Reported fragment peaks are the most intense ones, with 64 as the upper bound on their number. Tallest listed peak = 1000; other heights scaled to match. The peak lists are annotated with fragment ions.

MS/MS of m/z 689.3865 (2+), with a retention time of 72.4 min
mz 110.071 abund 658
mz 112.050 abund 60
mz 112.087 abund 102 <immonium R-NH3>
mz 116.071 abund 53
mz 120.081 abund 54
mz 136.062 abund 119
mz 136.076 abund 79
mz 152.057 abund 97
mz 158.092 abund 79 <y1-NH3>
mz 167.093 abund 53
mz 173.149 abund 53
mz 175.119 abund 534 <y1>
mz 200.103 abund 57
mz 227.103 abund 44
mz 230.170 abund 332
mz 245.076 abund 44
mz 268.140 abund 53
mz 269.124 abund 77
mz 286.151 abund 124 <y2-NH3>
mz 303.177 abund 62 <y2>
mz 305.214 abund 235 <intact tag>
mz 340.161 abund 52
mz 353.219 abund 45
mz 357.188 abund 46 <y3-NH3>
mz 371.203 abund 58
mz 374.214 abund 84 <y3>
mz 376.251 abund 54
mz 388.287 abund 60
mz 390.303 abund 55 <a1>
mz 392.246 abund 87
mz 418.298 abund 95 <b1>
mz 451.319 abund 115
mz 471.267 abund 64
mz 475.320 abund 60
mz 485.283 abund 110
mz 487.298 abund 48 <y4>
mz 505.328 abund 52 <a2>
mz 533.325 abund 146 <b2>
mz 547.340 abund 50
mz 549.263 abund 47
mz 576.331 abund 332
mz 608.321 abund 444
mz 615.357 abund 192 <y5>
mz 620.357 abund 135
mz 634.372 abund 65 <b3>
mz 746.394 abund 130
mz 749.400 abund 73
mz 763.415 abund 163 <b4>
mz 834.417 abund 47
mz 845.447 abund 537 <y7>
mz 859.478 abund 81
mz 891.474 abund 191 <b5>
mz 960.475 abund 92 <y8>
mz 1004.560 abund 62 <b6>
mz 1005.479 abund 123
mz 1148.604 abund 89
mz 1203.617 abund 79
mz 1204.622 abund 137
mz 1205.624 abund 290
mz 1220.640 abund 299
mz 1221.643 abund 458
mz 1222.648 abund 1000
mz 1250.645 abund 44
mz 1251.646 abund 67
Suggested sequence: (tmtpro)-LDTEQLAQR
Certainty: 0.99
Close rivals: -
PTMs: a TMTpro tag on the N-terminus
Error: +0.0 ppm
Explained intensity: 31%
Precursor neutral mass: 1376.758 Da

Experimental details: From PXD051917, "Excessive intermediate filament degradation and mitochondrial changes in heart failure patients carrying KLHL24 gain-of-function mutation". Species: Homo sapiens. The enzyme used for digestion was trypsin. Instrument: Orbitrap Exploris 480 (fragmentation by HCD).